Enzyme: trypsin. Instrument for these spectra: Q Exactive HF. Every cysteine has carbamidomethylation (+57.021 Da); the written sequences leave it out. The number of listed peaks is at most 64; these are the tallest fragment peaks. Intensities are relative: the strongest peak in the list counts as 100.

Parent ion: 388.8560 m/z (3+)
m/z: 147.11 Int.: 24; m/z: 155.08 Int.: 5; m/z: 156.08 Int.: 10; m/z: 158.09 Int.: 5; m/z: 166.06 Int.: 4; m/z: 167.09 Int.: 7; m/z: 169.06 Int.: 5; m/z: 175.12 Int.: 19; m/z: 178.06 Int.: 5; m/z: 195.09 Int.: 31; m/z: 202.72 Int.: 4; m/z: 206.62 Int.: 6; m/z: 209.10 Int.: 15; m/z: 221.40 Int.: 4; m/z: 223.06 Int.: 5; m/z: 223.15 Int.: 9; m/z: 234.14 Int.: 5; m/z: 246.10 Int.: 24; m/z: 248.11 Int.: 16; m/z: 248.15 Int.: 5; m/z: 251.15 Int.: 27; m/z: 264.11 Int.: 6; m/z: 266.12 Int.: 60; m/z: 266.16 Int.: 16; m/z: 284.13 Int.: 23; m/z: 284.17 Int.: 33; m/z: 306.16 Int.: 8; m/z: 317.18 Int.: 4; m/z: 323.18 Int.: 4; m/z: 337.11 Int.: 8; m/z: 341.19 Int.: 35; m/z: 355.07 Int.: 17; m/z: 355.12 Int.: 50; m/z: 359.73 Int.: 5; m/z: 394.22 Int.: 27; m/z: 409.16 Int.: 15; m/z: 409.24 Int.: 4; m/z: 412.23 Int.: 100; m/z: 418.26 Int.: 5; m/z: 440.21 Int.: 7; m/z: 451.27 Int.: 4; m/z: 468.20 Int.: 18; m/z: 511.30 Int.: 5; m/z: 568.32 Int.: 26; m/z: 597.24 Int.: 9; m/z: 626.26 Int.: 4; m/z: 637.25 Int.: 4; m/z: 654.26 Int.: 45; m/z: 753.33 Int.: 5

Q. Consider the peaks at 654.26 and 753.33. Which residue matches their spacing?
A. That is a gap of 99.07, so it matches valine (V) (residue mass 99.07).

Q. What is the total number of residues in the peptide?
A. Its length is 11 residues.

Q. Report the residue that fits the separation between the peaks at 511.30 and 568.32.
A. Subtraction gives 57.02, which matches the residue mass of glycine (G) (57.02).

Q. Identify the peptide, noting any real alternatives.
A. GCHLEGVAGHK - 0.99

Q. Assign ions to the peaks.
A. 147.11 y(1) | 167.09 int. GH-CO | 178.06 b(3)++ | 195.09 int. GH | 206.62 y(4)++ | 223.15 int. HL-CO | 251.15 int. HL | 266.12 int. AGH | 266.16 y(2)-H2O | 284.17 y(2) | 323.18 y(3)-H2O | 337.11 b(3)-H2O | 341.19 y(3) | 355.12 b(3) | 394.22 y(4)-H2O | 412.23 y(4) | 468.20 b(4) | 511.30 y(5) | 568.32 y(6) | 597.24 b(5) | 654.26 b(6) | 753.33 b(7)

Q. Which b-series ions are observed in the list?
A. b3, b4, b5, b6 and b7.

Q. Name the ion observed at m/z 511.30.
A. m/z 511.30, ion y(5), the last 5 residues (VAGHK), charge 1+.

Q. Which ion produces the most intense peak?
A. The ion y(4) gives the peak at m/z 412.23; it corresponds to the last 4 residues (AGHK), charge 1+.